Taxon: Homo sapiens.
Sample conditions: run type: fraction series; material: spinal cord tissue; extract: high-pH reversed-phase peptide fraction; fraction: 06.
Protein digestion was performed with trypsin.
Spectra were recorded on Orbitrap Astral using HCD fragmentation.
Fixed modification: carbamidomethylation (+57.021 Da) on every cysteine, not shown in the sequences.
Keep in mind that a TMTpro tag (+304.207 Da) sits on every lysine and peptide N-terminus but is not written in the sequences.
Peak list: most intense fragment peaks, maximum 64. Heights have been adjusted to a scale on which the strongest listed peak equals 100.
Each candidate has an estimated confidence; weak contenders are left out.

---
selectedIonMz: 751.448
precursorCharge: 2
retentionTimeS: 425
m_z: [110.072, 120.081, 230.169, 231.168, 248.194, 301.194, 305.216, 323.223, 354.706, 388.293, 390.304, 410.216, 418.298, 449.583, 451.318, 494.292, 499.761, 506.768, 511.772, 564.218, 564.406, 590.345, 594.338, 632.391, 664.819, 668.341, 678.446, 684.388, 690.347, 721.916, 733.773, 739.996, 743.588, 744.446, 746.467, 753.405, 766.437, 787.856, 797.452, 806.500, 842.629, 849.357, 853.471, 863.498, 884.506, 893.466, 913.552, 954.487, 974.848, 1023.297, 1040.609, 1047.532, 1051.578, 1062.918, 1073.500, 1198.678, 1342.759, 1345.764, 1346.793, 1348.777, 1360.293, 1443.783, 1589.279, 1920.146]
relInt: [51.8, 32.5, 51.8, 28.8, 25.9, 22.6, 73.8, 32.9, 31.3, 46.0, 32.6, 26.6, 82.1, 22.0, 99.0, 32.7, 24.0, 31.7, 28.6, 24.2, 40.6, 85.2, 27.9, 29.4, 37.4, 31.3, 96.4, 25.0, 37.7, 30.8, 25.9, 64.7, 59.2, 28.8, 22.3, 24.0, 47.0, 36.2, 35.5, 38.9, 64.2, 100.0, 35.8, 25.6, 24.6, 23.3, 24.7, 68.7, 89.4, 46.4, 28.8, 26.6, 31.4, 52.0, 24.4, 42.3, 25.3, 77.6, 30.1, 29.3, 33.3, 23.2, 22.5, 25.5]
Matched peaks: 451.318 -> y1 | 564.406 -> y2 | 678.446 -> y3 | 418.298 -> b1 | 590.345 -> b3 | 753.405 -> b4 | 1051.578 -> b7 | 390.304 -> a1 | 305.216 -> tag ion
Proposed sequence: LGDYANLK
Conf.: firm, 98%
Chemical formula: C56[13C]14H114N12[15N]4O19
Monoisotopic mass: 1500.8797 Da
Intensity explained: 22%
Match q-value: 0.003
Precursor neutral mass: 1500.881 Da
Residues the ladder does not order: G2-D3